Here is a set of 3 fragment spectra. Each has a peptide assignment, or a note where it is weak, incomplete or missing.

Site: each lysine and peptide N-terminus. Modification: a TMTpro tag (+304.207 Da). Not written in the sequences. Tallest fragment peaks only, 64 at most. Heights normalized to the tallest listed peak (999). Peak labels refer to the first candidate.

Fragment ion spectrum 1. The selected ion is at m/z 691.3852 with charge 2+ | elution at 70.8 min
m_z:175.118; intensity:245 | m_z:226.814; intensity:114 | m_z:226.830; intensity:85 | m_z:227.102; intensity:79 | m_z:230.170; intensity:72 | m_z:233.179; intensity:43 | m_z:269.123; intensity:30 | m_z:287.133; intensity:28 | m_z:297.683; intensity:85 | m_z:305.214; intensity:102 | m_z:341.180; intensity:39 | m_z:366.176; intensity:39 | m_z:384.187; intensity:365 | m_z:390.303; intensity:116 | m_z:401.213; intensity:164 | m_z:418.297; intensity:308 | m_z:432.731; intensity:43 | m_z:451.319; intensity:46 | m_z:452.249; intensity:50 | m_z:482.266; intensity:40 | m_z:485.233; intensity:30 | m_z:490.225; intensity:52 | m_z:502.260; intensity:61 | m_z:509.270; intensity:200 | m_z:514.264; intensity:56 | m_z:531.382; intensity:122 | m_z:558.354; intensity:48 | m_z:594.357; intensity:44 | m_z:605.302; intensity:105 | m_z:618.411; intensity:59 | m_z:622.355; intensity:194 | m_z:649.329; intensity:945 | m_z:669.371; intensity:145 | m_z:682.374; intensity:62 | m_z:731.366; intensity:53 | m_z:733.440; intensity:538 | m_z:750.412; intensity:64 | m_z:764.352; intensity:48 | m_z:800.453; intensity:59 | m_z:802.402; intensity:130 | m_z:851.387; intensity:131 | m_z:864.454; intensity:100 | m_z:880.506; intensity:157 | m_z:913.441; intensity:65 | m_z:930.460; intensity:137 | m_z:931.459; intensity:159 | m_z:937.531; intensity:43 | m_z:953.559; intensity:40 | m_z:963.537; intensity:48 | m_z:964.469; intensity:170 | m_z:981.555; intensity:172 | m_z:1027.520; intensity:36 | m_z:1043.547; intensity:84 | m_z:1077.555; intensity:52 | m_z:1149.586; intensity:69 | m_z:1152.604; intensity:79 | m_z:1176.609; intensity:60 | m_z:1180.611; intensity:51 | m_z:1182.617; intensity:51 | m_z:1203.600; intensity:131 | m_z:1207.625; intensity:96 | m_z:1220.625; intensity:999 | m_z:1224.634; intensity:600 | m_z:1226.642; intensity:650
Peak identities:
175.12,y(1)
401.21,y(3)
502.26,y(4)
649.33,y(5)
764.35,y(6)
851.39,y(7)
964.47,y(8)
418.30,b(1)
531.38,b(2)
618.41,b(3)
733.44,b(4)
880.51,b(5)
981.56,b(6)
287.13,y(2)-NH3
384.19,y(3)-NH3
485.23,y(4)-NH3
963.54,b(6)-H2O
390.30,a(1)
953.56,a(6)
682.37,prec-H2O 2+
227.10,PE internal
305.21,intact tag
Match: LISDFTPER [0.99]
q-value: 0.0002
Source protein: Penicillin-binding protein 1A (mrcA, Q6MRC8)
Neutral mass: 1380.756 Da
Order not shown by the fragments: P7-E8
Probably co-isolated: M(+15.99)GLQNYLQAQIREEG, 3+, precursor 690.69. Ions: y(4) 490.23, b(2) 509.27, b(3) 622.36, y(6) 731.37, b(4) 750.41, y(7) 802.40, b(5) 864.45, y(8) 930.46, b(6) 1027.52, y(9) 1043.55

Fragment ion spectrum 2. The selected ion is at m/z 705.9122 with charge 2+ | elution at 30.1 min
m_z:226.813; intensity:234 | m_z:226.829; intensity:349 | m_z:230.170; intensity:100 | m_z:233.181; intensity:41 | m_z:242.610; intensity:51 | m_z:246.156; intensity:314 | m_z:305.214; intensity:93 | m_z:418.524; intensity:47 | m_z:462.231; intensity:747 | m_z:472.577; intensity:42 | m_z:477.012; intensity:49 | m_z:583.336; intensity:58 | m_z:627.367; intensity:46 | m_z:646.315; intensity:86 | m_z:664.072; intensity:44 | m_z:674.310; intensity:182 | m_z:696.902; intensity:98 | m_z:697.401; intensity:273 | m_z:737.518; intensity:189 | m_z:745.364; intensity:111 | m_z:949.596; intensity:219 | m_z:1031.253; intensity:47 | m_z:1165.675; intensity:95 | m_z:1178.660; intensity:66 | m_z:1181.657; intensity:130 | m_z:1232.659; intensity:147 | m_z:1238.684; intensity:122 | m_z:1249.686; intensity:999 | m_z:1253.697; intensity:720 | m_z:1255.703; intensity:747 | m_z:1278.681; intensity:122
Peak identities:
246.16,y(2)
462.23,y(4)
674.31,y(6)
737.52,b(1)
949.60,b(3)
1165.68,b(5)
583.34,b(5) 2+
696.90,prec-H2O 2+
697.40,prec-NH3 2+
305.21,intact tag
Match: KPDSEAR [0.65]
Neutral mass: 1409.810 Da

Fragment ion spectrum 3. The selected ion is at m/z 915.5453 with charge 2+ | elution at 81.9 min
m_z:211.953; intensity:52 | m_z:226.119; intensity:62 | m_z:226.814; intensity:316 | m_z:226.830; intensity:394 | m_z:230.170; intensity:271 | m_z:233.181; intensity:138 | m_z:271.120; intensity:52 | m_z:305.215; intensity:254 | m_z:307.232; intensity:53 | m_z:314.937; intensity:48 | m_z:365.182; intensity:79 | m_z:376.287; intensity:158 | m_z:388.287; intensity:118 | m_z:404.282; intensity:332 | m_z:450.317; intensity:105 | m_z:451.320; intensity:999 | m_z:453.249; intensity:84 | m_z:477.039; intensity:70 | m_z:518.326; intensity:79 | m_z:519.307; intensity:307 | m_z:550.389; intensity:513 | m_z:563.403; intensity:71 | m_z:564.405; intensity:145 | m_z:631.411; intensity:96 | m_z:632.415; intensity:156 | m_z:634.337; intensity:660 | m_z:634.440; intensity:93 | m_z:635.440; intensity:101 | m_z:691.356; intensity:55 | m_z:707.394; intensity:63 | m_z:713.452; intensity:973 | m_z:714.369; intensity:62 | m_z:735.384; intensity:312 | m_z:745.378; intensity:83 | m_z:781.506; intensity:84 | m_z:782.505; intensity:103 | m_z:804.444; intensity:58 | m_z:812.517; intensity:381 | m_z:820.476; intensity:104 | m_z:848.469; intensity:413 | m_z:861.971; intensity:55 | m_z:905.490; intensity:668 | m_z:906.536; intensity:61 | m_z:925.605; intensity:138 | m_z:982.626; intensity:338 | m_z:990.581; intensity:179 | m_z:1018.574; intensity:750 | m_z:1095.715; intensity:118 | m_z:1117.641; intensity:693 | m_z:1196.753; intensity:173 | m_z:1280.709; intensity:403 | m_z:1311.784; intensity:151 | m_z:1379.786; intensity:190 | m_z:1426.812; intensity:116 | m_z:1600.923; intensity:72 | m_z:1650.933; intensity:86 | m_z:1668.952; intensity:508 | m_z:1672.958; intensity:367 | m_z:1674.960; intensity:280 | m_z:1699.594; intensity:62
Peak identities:
451.32,y(1)
550.39,y(2)
713.45,y(3)
812.52,y(4)
925.61,y(5)
982.63,y(6)
1095.72,y(7)
1196.75,y(8)
1311.78,y(9)
1426.81,y(10)
404.28,b(1)
519.31,b(2)
634.34,b(3)
735.38,b(4)
848.47,b(5)
905.49,b(6)
1018.57,b(7)
1117.64,b(8)
1280.71,b(9)
1379.79,b(10)
376.29,a(1)
707.39,a(4)
820.48,a(5)
990.58,a(7)
906.54,prec-H2O 2+
305.22,intact tag
Match: VDDTLGLVYVK [0.99]
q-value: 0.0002
Source protein: Penicillin-binding protein 1A (mrcA, Q6MRC8)
Neutral mass: 1829.076 Da
Order not shown by the fragments: none

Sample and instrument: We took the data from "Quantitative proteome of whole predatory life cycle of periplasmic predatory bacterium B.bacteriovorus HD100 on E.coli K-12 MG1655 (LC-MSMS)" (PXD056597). The sample material stems from Bdellovibrio bacteriovorus HD100. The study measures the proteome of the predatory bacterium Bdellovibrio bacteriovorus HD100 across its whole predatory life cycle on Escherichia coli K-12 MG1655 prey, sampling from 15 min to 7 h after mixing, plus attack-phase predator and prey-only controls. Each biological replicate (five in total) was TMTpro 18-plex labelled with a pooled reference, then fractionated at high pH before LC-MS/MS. Digestion protease: trypsin. Measurements were performed with Orbitrap Fusion Lumos as the instrument.